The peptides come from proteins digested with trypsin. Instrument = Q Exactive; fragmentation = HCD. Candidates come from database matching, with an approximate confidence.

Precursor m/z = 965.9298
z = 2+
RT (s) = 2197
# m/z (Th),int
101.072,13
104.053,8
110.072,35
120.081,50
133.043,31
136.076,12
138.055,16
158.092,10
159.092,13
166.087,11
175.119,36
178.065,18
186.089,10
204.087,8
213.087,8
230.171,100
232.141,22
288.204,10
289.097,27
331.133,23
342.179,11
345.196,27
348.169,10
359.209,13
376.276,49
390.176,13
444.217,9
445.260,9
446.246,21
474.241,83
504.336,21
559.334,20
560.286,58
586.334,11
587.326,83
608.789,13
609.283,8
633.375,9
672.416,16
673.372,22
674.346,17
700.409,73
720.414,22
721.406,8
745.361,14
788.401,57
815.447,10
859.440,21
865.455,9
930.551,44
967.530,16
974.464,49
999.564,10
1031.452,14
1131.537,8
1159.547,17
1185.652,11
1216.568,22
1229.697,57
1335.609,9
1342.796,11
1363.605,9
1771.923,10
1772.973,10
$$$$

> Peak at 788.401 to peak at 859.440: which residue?
They sit 71.039 apart, and that matches alanine (A) (residue mass 71.037).

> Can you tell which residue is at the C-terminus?
Phenylalanine [F].

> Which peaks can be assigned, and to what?
mz,ion
166.09,y1+
445.26,b2+
560.29,b3+
673.37,b4+
788.40,b5+
859.44,b6+
974.46,b7+
1159.55,b9+
1216.57,b10+
390.18,y4-H2O+
101.07,Imm-Q
120.08,Imm-F
133.04,Imm-C(cam)
230.17,cleaved tag

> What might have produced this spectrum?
{"[TMT6plex]-SQDIDADGQGFC[Carbamidomethyl]QGGF": "secure, 99%"}

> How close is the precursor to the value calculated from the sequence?
m/z (calc) = 965.9256; error = +4.4 ppm.

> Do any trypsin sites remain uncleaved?
The peptide contains none.

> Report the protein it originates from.
Integrin alpha-V (ITGAV, P06756), residues 174 to 189.